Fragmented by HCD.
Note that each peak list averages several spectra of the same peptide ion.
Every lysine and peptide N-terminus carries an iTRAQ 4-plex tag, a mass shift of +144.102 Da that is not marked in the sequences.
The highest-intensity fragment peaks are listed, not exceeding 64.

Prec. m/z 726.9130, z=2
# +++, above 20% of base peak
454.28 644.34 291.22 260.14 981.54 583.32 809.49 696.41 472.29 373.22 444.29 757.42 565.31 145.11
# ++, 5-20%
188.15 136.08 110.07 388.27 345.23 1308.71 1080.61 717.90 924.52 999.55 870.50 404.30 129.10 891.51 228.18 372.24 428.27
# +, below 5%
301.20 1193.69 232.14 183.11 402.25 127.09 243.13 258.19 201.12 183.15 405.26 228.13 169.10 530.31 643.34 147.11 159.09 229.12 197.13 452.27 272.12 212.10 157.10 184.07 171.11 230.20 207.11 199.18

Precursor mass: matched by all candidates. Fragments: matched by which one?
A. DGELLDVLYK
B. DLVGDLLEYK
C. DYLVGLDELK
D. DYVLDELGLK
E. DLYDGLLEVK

Candidate B: DLVGDLLEYK. Ion matches (b and y): 5 for A, 16 for B, 4 for C, 4 for D and 5 for E.

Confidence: 0.99
Marked peaks: int. VG-CO (129.10), Imm-Y (136.08), tag ion (145.11), int. VG (157.10), int. DL-CO (201.12), int. DL (229.12), a(1) (232.14), int. LE (243.13), b(1) (260.14), int. VGD (272.12), y(1) (291.22), a(2) (345.23), b(2) (373.22), a(3) (444.29), y(2) (454.28), b(3) (472.29), y(3)-H2O (565.31), y(3) (583.32), b(5) (644.34), y(4) (696.41), b(6) (757.42), y(5) (809.49), b(7) (870.50), y(6) (924.52), y(7) (981.54), b(8) (999.55), y(8) (1080.61), y(9) (1193.69)